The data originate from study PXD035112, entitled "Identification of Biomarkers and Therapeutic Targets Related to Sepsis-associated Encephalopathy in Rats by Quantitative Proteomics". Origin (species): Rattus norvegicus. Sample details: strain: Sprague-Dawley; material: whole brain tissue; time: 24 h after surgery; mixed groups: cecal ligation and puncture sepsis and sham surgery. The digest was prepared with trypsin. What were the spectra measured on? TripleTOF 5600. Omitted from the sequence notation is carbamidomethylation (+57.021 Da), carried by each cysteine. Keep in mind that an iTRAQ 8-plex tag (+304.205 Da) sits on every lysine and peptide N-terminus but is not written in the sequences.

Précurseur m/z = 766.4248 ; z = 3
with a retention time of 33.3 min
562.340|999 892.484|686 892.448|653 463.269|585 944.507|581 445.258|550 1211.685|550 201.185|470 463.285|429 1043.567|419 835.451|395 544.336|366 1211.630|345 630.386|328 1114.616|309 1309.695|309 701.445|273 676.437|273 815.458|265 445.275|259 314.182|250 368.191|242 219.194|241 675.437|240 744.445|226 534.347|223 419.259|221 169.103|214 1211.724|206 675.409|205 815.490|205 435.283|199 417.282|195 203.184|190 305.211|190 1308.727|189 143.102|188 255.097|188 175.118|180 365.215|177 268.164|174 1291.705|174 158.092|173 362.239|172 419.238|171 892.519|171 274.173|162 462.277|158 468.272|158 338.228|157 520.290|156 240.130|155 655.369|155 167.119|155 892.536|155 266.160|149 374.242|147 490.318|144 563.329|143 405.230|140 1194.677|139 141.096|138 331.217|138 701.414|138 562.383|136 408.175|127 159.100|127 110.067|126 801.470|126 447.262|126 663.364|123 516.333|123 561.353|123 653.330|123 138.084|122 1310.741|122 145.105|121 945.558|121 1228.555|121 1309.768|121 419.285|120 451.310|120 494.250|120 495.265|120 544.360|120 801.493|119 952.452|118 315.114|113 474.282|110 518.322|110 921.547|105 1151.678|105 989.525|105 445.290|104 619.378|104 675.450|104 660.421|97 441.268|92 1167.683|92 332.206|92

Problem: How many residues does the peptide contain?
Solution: The peptide is 20 residues long.

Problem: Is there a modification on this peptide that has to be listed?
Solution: None to report.

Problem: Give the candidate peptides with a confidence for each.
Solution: {"GTVLCGPPPAVENASLVGVR": 0.99}

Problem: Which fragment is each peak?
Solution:
158.092 y1-NH3
175.118 y1
268.164 PAV internal
305.211 intact tag
314.182 y3-NH3
362.239 b1
365.215 PPAV internal
435.283 a2
445.275 b2-H2O
463.285 b2
534.347 a3
544.336 b3-H2O
562.340 b3
630.386 y6
675.437 b4
815.458 y8
835.451 b5
892.484 b6
944.507 y9
989.525 b7
1043.567 y10
1114.616 y11
1211.685 y12
1291.705 y13-NH3
1308.727 y13

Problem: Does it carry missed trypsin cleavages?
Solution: None.

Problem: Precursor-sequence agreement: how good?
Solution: The mass error is +0.4 ppm, as the calculated m/z is 766.4245.

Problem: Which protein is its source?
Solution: Neurocan core protein (Ncan, P55067), residues 1152 to 1171.

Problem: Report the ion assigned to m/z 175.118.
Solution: The identity of the m/z 175.118 peak is y1: the last residue (R), charge 1+.